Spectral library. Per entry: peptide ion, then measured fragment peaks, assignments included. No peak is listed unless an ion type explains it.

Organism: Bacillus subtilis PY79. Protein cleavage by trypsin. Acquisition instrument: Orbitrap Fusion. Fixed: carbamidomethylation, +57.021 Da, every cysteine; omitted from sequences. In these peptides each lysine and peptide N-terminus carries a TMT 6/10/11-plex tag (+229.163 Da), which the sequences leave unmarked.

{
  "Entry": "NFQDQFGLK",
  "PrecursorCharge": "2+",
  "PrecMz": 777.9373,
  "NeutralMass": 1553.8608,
  "masses": [120.08,230.17,244.09,316.22,344.21,376.28,463.29,489.36,491.28,546.38,591.35,619.34,693.45,717.34,734.37,804.48,821.51,834.43,862.43,936.54,981.50,1009.50,1047.57,1049.49,1064.59,1066.52,1151.61,1179.60,1211.66],
  "heights": [0.05,1.00,0.04,0.20,0.55,0.50,0.31,0.14,0.30,0.45,0.13,0.28,0.31,0.09,0.94,0.25,0.29,0.14,0.42,0.20,0.14,0.23,0.04,0.05,0.08,0.28,0.11,0.14,0.14],
  "annotation": ["immonium F","cleaved tag","int QD","a1","b1","y1","a2","y2","b2","y3","a3","b3","y4","b4-NH3","b4","y5-NH3","y5","a5","b5","y6","a6","b6","y7-NH3","b7-NH3","y7","b7","a8","b8","y8"]
}
Match probability: 99%

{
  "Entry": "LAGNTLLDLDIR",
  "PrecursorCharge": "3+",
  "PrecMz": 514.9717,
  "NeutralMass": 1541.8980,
  "masses": [158.09,175.12,201.12,229.12,230.17,271.18,288.20,315.26,343.25,344.15,386.20,386.30,403.23,414.29,471.31,557.36,585.36,631.34,658.41,668.40,686.41,744.43,771.50,781.48,799.49,857.51],
  "heights": [0.05,0.24,0.08,0.08,0.29,0.07,1.00,0.06,0.17,0.05,0.03,0.02,0.04,0.22,0.34,0.15,0.73,0.41,0.30,0.41,0.80,0.62,0.05,0.03,0.12,0.09],
  "annotation": ["y1-NH3","y1","int LD-CO","int LD","cleaved tag","y2-NH3","y2","a1","b1","int DLD","y3-NH3","a2","y3","b2","b3","a4","b4","y5","a5","b5-H2O","b5","y6","a6","b6-H2O","b6","y7"]
}
Match probability: 99%

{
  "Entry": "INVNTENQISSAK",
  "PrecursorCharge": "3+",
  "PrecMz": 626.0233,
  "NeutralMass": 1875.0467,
  "masses": [101.07,102.06,230.17,315.26,343.26,376.28,447.31,457.30,528.37,534.35,556.37,603.37,621.38,642.42,670.41,734.46,743.46,753.45,771.46,872.51,882.49,883.48,900.50,1014.54,1114.61,1142.60],
  "heights": [0.03,0.04,0.66,0.06,0.08,0.42,0.24,0.29,0.10,0.25,0.32,0.06,1.00,0.02,0.40,0.22,0.05,0.22,0.29,0.09,0.10,0.02,0.35,0.16,0.03,0.20],
  "annotation": ["immonium Q","immonium E","cleaved tag","a1","b1","y1","y2","b2","a3","y3","b3","y4-H2O","y4","a4","b4","y5","a5","b5-H2O","b5","a6","b6-H2O","b6-NH3","b6","b7","a8","b8"]
}
Match probability: 99%

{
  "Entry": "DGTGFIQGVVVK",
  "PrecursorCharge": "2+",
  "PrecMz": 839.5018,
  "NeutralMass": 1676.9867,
  "masses": [120.08,230.17,285.16,345.20,376.28,475.35,503.27,560.29,574.41,679.36,707.36,730.50,792.45,820.44,841.54,858.56,948.50,1005.52,1104.59,1203.66,1204.66],
  "heights": [0.13,1.00,0.03,0.68,0.54,0.22,0.04,0.11,0.16,0.13,0.24,0.11,0.05,0.12,0.04,0.06,0.08,0.15,0.08,0.04,0.05],
  "annotation": ["immonium F","cleaved tag","int QGV","b1","y1","y2","b3","b4","y3","a5","b5","y5","a6","b6","y6-NH3","y6","b7","b8","b9","b10","b10 isotope"]
}
Match probability: 99%